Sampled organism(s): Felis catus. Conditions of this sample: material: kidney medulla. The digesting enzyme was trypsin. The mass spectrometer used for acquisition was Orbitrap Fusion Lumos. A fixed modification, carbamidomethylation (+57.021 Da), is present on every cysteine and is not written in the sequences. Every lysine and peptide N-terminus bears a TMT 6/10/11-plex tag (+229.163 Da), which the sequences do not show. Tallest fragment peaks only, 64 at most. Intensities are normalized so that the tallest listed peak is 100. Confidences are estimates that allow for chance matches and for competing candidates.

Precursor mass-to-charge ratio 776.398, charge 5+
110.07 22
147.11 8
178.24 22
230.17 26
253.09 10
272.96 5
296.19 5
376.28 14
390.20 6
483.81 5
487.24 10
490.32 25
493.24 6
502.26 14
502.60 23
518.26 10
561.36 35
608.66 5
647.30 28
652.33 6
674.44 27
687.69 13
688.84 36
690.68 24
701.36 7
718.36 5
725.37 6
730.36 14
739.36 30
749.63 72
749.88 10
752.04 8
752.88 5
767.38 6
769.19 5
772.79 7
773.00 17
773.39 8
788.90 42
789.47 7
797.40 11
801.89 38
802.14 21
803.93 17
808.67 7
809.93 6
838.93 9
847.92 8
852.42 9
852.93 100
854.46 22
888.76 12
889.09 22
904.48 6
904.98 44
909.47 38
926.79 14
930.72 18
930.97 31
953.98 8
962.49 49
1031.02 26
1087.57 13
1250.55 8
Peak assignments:
376.28,y1 +K
490.32,y2 +N
561.36,y3 +A
674.44,y4 +I
789.47,y5 +D
803.93,y10++
854.46,y11++ +T
904.98,y12++ +T
962.49,y13++ +D
1031.02,y14++ +H
687.69,y14+++
1087.57,y15++ +I
725.37,y15+++
390.20,b1 +C
518.26,b2 +Q
647.30,b3 +E
688.84,b7++
739.36,b8++ +T
788.90,b9++ +V
852.93,b10++ +Q
909.47,b11++ +I
652.33,b12+++ +H
690.68,b13+++ +D
953.98,y13-NH3++
730.36,b8-H2O++
772.79,precursor-H2O^5
773.00,precursor-NH3^5
253.09,int. HD
110.07,Imm-H
230.17,intact tag
Sequences that fit:
- CQEPCKDTVQIHDTTGKDCQDIANK - firm
Mods: only the fixed ones; Chemical formula: C150[13C]16H273N41[15N]4O54S3; Monoisotopic mass: 3876.9580 Da; Bonds covered: 17 of 24; Measured neutral mass: 3876.954 Da; Order not shown by the fragments: P4-D7, G16-Q20